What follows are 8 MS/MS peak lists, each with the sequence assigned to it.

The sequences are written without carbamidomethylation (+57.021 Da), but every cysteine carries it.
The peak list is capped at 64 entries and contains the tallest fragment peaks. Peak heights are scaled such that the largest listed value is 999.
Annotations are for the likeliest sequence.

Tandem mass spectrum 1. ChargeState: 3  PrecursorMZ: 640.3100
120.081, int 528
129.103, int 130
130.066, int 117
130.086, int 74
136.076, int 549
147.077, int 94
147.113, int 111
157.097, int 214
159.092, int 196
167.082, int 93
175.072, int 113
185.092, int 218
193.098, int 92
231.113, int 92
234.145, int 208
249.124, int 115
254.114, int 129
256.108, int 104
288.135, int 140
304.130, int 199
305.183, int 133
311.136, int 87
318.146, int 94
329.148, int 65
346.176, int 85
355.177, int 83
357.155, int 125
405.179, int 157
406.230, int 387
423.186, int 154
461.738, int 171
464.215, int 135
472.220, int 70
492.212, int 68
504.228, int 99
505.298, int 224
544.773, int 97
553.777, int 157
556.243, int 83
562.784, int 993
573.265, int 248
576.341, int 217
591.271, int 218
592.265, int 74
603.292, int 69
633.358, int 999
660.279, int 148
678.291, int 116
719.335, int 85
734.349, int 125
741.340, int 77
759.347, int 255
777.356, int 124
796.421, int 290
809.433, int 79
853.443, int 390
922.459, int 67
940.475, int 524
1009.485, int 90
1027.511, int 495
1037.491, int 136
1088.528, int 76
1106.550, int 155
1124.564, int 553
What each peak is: 147.113 -> y1 | 234.145 -> y2 | 305.183 -> y3 | 406.230 -> y4 | 505.298 -> y5 | 576.341 -> y6 | 633.358 -> y7 | 796.421 -> y8 | 853.443 -> y9 | 940.475 -> y10 | 1027.511 -> y11 | 1124.564 -> y12 | 562.784 -> y12^2 | 175.072 -> b2 | 423.186 -> b4 | 129.103 -> y1-H2O | 130.086 -> y1-NH3 | 922.459 -> y10-H2O | 461.738 -> y10-H2O^2 | 1106.550 -> y12-H2O | 553.777 -> y12-H2O^2 | 304.130 -> b3-H2O | 405.179 -> b4-H2O | 678.291 -> b6-H2O | 777.356 -> b7-H2O | 147.077 -> a2 | 157.097 -> internal PS-CO | 167.082 -> internal PS-H2O | 185.092 -> internal PS | 231.113 -> internal FT-H2O | 249.124 -> internal FT | 288.135 -> internal TW | 329.148 -> internal PSSG | 492.212 -> internal PSSGY | 120.081 -> immonium F | 136.076 -> immonium Y | 159.092 -> immonium W
First choice: SSFTWSVPSSGYGAVTASK (probable, 90%)
Neutral mass: 1917.908 Da

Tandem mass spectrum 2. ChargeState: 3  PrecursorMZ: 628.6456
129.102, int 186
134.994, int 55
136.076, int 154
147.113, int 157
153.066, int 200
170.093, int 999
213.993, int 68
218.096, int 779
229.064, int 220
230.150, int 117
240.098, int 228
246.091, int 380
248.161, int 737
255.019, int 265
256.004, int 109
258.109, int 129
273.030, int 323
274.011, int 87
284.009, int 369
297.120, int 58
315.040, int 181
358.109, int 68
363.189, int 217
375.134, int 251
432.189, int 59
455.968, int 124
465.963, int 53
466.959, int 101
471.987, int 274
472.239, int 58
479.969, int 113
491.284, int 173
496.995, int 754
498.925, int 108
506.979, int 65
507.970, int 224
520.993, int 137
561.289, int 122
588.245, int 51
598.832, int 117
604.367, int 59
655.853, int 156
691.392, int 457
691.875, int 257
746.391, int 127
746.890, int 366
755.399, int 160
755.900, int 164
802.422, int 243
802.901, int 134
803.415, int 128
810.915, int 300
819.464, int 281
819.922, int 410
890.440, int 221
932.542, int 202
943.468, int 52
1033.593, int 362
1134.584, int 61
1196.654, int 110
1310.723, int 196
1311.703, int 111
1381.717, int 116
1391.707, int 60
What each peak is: 147.113 -> y1 | 248.161 -> y2 | 363.189 -> y3 | 491.284 -> y4 | 604.367 -> y5 | 819.464 -> y7 | 932.542 -> y8 | 1033.593 -> y9 | 1196.654 -> y10 | 598.832 -> y10^2 | 655.853 -> y11^2 | 755.399 -> y13^2 | 819.922 -> y14^2 | 246.091 -> b2 | 375.134 -> b3 | 129.102 -> y1-H2O | 230.150 -> y2-H2O | 746.391 -> y13-H2O^2 | 746.890 -> y13-NH3^2 | 810.915 -> y14-H2O^2 | 229.064 -> b2-NH3 | 358.109 -> b3-NH3 | 218.096 -> a2 | 240.098 -> internal EQ-H2O | 258.109 -> internal EQ | 136.076 -> immonium Y | 755.900 -> y13^2 isotope
First choice: NMEQANYTIQSLKDTK (confident, 99%)
Neutral mass: 1882.915 Da

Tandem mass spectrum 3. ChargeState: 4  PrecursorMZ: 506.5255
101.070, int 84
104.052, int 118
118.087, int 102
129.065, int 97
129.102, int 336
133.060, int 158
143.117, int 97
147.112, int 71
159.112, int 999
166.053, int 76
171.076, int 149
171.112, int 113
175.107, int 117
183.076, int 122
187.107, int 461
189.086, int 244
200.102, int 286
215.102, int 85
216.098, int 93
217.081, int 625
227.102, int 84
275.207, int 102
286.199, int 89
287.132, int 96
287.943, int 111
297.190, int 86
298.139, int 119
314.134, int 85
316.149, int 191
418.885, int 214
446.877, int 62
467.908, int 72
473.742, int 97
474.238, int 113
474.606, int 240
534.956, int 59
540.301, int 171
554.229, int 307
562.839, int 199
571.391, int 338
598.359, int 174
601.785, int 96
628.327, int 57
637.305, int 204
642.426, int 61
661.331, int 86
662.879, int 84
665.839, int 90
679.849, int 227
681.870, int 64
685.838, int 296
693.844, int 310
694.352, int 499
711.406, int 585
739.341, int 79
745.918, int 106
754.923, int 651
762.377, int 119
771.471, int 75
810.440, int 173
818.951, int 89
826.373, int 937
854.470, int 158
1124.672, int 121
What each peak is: 147.112 -> y1 | 275.207 -> y2 | 571.391 -> y5 | 286.199 -> y5^2 | 642.426 -> y6 | 771.471 -> y7 | 1124.672 -> y10 | 562.839 -> y10^2 | 598.359 -> y11^2 | 662.879 -> y12^2 | 711.406 -> y13^2 | 474.606 -> y13^3 | 754.923 -> y14^2 | 818.951 -> y15^2 | 854.470 -> y16^2 | 217.081 -> b2 | 316.149 -> b3 | 129.102 -> y1-H2O | 745.918 -> y14-H2O^2 | 810.440 -> y15-NH3^2 | 298.139 -> b3-H2O | 189.086 -> a2 | 287.132 -> internal AQS | 297.190 -> internal APK | 314.134 -> internal SPE | 101.070 -> immonium Q
First choice: TDVAQSPEAPKQEAPAKKK (confident, 99%)
Neutral mass: 2022.073 Da

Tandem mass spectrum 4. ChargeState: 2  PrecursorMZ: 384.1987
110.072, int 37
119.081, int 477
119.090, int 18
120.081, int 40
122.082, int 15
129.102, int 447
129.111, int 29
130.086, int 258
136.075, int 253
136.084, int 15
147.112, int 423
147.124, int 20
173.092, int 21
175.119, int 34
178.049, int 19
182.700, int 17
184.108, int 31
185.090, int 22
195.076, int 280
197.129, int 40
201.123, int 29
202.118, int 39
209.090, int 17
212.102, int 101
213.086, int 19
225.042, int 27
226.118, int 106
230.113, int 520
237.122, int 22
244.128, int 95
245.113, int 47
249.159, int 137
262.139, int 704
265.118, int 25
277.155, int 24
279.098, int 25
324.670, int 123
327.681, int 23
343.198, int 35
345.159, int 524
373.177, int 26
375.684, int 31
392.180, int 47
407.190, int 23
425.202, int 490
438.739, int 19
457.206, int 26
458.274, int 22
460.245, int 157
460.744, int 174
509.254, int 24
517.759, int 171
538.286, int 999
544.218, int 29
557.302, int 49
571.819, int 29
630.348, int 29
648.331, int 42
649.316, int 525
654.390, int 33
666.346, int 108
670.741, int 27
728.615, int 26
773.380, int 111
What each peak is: 147.112 -> y1 | 262.139 -> y2 | 425.202 -> y3 | 538.286 -> y4 | 666.346 -> y5 | 230.113 -> b2 | 343.198 -> b3 | 129.102 -> y1-H2O | 130.086 -> y1-NH3 | 244.128 -> y2-H2O | 245.113 -> y2-NH3 | 407.190 -> y3-H2O | 648.331 -> y5-H2O | 649.316 -> y5-NH3 | 324.670 -> y5-H2O^2 | 212.102 -> b2-H2O | 213.086 -> b2-NH3 | 202.118 -> a2 | 375.684 -> prec-NH3^2 | 249.159 -> internal LY-CO | 277.155 -> internal LY | 279.098 -> internal YD | 392.180 -> internal LYD | 136.075 -> immonium Y
First choice: TQLYDK (confident, 99%)
Neutral mass: 766.383 Da

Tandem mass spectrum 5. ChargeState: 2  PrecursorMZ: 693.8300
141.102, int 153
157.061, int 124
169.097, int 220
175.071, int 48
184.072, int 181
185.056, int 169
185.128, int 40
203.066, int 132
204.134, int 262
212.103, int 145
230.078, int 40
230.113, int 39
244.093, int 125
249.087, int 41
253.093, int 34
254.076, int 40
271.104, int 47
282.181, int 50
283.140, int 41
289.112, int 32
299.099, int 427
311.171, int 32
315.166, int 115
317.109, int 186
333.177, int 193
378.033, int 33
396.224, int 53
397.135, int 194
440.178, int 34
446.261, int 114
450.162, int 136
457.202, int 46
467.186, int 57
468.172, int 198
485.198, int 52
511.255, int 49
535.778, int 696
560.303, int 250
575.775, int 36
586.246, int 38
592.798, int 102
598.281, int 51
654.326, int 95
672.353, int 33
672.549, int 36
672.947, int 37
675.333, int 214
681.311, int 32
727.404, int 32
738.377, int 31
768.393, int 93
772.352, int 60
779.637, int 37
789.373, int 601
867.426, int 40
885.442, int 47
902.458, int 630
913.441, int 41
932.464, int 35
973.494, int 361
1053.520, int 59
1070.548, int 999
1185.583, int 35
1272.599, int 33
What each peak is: 204.134 -> y2 | 333.177 -> y3 | 446.261 -> y4 | 560.303 -> y5 | 675.333 -> y6 | 789.373 -> y7 | 902.458 -> y8 | 973.494 -> y9 | 1070.548 -> y10 | 535.778 -> y10^2 | 592.798 -> y11^2 | 203.066 -> b2 | 317.109 -> b3 | 485.198 -> b5 | 598.281 -> b6 | 315.166 -> y3-H2O | 772.352 -> y7-NH3 | 1053.520 -> y10-NH3 | 185.056 -> b2-H2O | 299.099 -> b3-H2O | 397.135 -> b4-NH3 | 467.186 -> b5-H2O | 468.172 -> b5-NH3 | 175.071 -> a2 | 289.112 -> a3 | 457.202 -> a5 | 141.102 -> internal PA-CO | 169.097 -> internal PA | 185.128 -> internal AL | 212.103 -> internal NP | 230.078 -> internal ND | 282.181 -> internal PAL | 283.140 -> internal NPA | 396.224 -> internal NPAL | 511.255 -> internal PALND
First choice: N[Deamidated]SNPALNDNLEKG (probable, 95%)
Neutral mass: 1385.645 Da

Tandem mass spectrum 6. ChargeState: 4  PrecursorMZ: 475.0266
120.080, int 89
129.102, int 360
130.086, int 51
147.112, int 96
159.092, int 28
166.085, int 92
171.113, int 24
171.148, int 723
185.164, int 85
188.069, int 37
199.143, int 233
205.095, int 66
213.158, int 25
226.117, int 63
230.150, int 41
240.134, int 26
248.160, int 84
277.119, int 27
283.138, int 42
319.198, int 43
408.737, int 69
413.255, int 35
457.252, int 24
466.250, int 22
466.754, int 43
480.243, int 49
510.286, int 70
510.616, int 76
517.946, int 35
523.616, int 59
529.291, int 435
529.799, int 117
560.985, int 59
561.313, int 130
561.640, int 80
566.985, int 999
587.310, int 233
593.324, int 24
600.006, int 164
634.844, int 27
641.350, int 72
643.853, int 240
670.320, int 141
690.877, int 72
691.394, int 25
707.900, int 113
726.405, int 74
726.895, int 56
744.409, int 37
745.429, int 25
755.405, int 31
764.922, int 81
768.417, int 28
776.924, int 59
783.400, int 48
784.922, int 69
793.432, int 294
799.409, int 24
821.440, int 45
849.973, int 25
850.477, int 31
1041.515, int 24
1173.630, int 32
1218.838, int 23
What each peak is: 147.112 -> y1 | 248.160 -> y2 | 319.198 -> y3 | 408.737 -> y7^2 | 529.799 -> y9^2 | 587.310 -> y10^2 | 643.853 -> y11^2 | 707.900 -> y12^2 | 764.922 -> y13^2 | 510.286 -> y13^3 | 793.432 -> y14^2 | 529.291 -> y14^3 | 849.973 -> y15^2 | 566.985 -> y15^3 | 600.006 -> y16^3 | 199.143 -> b2 | 129.102 -> y1-H2O | 130.086 -> y1-NH3 | 230.150 -> y2-H2O | 634.844 -> y11-H2O^2 | 784.922 -> y14-NH3^2 | 171.148 -> a2 | 171.113 -> internal LG | 185.164 -> internal VL-CO | 213.158 -> internal VL | 510.616 -> y13^3 isotope | 850.477 -> y15^2 isotope
First choice: VVLGNKIDLENRQVATK (confident, 99%)
Neutral mass: 1896.077 Da

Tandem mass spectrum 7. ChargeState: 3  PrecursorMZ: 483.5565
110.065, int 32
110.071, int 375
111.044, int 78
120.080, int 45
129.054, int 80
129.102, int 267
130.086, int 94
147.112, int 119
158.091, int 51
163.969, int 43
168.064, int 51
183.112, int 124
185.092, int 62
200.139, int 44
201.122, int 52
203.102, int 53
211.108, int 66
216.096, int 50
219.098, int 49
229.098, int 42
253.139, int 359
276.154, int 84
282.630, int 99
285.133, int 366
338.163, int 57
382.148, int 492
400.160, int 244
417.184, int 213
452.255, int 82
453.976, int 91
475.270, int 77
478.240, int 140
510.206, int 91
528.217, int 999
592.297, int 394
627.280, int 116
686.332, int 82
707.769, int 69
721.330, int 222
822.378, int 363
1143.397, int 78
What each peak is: 147.112 -> y1 | 276.154 -> y2 | 592.297 -> y5 | 721.330 -> y6 | 822.378 -> y7 | 285.133 -> b2 | 400.160 -> b3 | 528.217 -> b4 | 627.280 -> b5 | 129.102 -> y1-H2O | 130.086 -> y1-NH3 | 382.148 -> b3-H2O | 510.206 -> b4-H2O | 183.112 -> internal VT-H2O | 185.092 -> internal TT-H2O | 201.122 -> internal VT | 203.102 -> internal TT | 216.096 -> internal NT | 110.071 -> immonium H | 120.080 -> immonium F
First choice: HFDQVTENTTEK (confident, 99%)
Neutral mass: 1447.648 Da

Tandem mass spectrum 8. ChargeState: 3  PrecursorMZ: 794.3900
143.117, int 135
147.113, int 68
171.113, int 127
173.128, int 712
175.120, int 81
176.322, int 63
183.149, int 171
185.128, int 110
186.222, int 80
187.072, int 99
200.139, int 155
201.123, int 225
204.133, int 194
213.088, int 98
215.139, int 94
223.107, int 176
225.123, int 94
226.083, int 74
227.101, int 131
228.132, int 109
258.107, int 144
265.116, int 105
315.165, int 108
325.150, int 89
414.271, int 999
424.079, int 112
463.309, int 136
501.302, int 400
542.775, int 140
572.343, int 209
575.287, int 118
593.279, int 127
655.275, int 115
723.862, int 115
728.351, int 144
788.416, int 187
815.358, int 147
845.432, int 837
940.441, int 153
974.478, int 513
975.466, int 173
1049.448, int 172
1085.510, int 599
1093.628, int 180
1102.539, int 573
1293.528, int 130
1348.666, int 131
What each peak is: 147.113 -> y1 | 204.133 -> y2 | 414.271 -> y4 | 501.302 -> y5 | 572.343 -> y6 | 788.416 -> y8 | 845.432 -> y9 | 974.478 -> y10 | 1102.539 -> y11 | 201.123 -> b2 | 1085.510 -> y11-NH3 | 575.287 -> b5-H2O | 1049.448 -> b10-H2O | 173.128 -> a2 | 143.117 -> internal IG-CO | 171.113 -> internal IG | 187.072 -> internal GE | 200.139 -> internal VQ-CO | 228.132 -> internal VQ | 258.107 -> internal QE | 265.116 -> internal YT | 315.165 -> internal NSL
First choice: SIYTQSGENSLVQEGSEASPIGK (probable, 90%)
Neutral mass: 2380.148 Da

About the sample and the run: The sample originates from Homo sapiens. Ion dissociation was performed by HCD.